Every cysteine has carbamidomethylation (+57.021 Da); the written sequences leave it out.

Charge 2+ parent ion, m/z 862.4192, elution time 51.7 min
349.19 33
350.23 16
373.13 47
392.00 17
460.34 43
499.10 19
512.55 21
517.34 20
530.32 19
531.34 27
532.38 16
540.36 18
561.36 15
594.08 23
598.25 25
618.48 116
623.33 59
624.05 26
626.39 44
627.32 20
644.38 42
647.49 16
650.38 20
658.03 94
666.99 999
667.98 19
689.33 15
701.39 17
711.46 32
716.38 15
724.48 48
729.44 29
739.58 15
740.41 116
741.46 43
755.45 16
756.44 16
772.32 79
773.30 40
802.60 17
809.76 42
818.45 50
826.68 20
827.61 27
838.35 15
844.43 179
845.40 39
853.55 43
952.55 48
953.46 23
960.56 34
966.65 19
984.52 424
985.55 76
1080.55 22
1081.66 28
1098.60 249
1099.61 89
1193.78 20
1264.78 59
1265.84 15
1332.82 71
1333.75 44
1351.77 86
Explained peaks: 373.13 is y3, 460.34 is y4, 531.34 is y5, 644.38 is y6, 984.52 is y9, 1098.60 is y10, 618.48 is y11²⁺, 1332.82 is y12, 666.99 is y12²⁺, 724.48 is y13²⁺, 740.41 is b6, 952.55 is b8, 1264.78 is b11, 1351.77 is b12, 1081.66 is y10-NH3, 658.03 is y12-H2O²⁺, 598.25 is a5, 853.55 is prec-H2O²⁺, 741.46 is b6 13C, 953.46 is b8 13C, 985.55 is y9 13C, 1099.61 is y10 13C, 1265.84 is b11 13C
Hits:
* YIDPHNPDQLASPEK - 99%
Mods: none
Molecular formula: C76H114N20O26
Mass error: +1.5 ppm
Share of listed intensity explained: 70%
Backbone bonds with an ion: 10 of 14
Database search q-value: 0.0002
Species: Bacillus subtilis
Order not fixed by the main ion series: Y1-I2, P7-D8, P13-K15

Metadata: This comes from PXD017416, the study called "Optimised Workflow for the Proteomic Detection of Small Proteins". Sampled organism(s): Bacillus subtilis subsp. subtilis str. 168. Experimental condition: strain: 168 trp+; material: cells; extract: trypsin digest; method: LTQ Orbitrap Elite, CID. Proteins were proteolysed with trypsin. Peptide fragmentation: CID. Low-resolution MS/MS; allow 0.5 m/z on fragment masses.